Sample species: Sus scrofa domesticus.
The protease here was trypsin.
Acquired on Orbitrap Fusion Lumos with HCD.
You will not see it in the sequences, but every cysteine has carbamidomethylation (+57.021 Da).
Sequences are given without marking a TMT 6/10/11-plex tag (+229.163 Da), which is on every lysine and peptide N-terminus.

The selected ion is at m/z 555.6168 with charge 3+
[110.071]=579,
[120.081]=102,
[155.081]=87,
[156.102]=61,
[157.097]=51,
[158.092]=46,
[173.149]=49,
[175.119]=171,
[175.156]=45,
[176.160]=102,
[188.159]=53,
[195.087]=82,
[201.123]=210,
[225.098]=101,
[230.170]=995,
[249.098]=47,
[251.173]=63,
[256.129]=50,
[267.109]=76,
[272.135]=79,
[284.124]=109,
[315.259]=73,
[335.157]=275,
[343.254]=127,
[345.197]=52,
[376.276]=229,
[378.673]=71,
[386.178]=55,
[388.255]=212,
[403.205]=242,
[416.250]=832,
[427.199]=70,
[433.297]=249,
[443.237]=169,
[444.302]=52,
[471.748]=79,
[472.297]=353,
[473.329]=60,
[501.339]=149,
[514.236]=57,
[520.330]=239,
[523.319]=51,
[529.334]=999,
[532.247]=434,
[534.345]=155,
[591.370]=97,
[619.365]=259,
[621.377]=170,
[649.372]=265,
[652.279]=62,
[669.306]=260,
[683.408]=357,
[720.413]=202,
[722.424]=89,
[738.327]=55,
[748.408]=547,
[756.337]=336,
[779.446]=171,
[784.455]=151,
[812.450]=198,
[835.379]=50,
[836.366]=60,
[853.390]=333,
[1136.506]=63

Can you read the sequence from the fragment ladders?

Precursor m/z = 555.6168, charge = 3+, neutral mass = 1663.829 Da.

y ladder (C-terminus first), start = water + proton (19.018):
y1 175.119: +156.101 = R
y3 403.205: +228.086 = possibly M + P, or N + N (order not shown)
y4 532.247: +129.042 = E
y5 669.306: +137.059 = H
y6 756.337: +87.031 = S
y7 853.390: +97.053 = P
y? 1136.506: +283.116 = possibly P + W (order not shown)
Gap from the last y ion to MH+: 528.33 = possibly L/I + W, after taking off the terminal +229.16 (order not shown)

For the b series, read from the N-terminus and start from a proton (1.007):
b1 416.250: +415.243 = W with the terminal +229.16
b2 529.334: +113.084 = L/I
b4 683.408: +154.074 = possibly G + P (order not shown)
b5 812.450: +129.042 = E

So far the sequence reads WL{154.074}EPSHE{228.086}R, with masses in place of the unread parts. Read L as L or I.

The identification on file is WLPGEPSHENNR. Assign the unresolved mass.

154.074: PG, 154.074 by calculation
228.086: NN, 228.086 by calculation
Peptide mass: 1663.827 Da (calculated).

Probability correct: 99%
Matched peaks:
y1	175.119
y3	403.205
y4	532.247
y5	669.306
y5²⁺	335.157
y6	756.337
y6²⁺	378.673
y7	853.390
y7²⁺	427.199
y10	1136.506
b1	416.250
b2	529.334
b4	683.408
b5	812.450
y1-NH3	158.092
y2-NH3	272.135
y3-NH3	386.178
y4-H2O	514.236
y5-NH3	652.279
y6-H2O	738.327
y7-H2O	835.379
y7-NH3	836.366
a1	388.255
a2	501.339
a5	784.455
int PG	155.081
int SH	225.098
int HE-H2O	249.098
int HE	267.109
int PGE	284.124
imm(H)	110.071
whole tag	230.170